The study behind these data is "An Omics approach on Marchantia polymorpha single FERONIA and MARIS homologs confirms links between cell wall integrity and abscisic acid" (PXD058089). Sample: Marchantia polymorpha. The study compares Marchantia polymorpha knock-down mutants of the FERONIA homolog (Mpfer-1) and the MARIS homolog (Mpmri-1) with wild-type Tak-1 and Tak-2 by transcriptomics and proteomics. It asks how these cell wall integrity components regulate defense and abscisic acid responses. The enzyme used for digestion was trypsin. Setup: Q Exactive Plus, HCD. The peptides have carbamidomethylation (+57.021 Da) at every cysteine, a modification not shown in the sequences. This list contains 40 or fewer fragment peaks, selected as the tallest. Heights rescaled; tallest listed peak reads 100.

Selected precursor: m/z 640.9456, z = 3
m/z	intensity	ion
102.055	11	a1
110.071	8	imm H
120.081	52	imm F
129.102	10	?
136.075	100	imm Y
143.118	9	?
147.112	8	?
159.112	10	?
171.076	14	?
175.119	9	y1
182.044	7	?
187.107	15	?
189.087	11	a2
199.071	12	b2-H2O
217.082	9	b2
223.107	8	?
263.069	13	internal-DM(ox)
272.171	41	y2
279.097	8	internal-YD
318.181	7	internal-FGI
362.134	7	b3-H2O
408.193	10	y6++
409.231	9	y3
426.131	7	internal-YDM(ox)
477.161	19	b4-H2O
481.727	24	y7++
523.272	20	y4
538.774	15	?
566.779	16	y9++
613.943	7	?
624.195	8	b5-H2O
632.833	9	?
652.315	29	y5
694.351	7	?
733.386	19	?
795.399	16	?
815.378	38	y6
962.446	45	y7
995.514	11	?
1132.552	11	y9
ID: ESYDM(ox)FGIFYENHPR
Confidence: 99%
Other candidates: n/a
Modified residues: oxidation on M5
Precursor mass error: +0.1 ppm
Matched intensity: 76%
Bonds covered: 9 of 14
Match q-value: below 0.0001
Protein: NAD(P)H-quinone oxidoreductase subunit J, chloroplastic (ndhJ, A0A2Z6DT53)
Residues: 124-138
Protein's organism: Marchantia polymorpha
Stretches of unproven order: E1-S2, Y3-F6, G7-I8